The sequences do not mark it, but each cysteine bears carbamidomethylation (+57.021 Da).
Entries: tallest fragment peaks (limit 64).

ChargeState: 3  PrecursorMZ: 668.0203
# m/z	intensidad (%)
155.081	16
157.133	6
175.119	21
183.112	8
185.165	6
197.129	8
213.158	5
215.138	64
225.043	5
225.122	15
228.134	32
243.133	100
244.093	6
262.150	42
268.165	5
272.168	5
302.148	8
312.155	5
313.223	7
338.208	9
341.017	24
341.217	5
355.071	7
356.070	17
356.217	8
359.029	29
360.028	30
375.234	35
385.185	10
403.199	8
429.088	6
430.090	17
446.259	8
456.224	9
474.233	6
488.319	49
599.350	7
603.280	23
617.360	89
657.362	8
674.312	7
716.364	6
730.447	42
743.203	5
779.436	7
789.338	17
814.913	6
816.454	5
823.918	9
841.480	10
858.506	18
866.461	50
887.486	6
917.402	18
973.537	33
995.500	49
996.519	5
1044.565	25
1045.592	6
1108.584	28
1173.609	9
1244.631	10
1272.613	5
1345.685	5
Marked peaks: internal PG 155.081, y1 175.119, a2 215.138, b2-H2O 225.122, b2 243.133, internal DQ 244.093, y2 262.150, internal LPG 268.165, internal PGF 302.148, b3-H2O 338.208, b3 356.217, y3 375.234, internal PGFT 403.199, internal PGFTA 474.233, y4 488.319, y5-H2O 599.350, internal PGFTAE 603.280, y5 617.360, b6 657.362, y6 730.447, y15-H2O 2+ 814.913, y15 2+ 823.918, y7-NH3 841.480, y7 858.506, y8 973.537, y9 1044.565, y10 1173.609, y11 1244.631, b12 1272.613, y12 1345.685
ID: ELLPGFTAEADQLELLSR (99%)
PTMs: none
Formula: C89H144N22O30
Calculated monoisotopic mass: 2001.0419 Da
Precursor mass error: -1.4 ppm
Backbone bonds with an ion: 14 of 17
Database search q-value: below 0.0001
Taxon: Escherichia coli
Neutral mass: 2001.039 Da
Order not fixed by the main ion series: E1-L2, P4-F6
Likely interfering peptide: AGVLESSFVAEVK (2+), giving b3 228.134, b4 341.217, y4 446.259, y8 866.461, y9 995.500, y10 1108.584

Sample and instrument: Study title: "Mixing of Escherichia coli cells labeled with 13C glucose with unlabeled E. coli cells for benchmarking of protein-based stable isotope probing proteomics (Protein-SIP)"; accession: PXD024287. Taxon: Escherichia coli. The sample: strain: K-12; material: cell pellet; medium: M9 minimal medium with glucose. Digestion: trypsin. Instrument = Q Exactive Plus; fragmentation = HCD.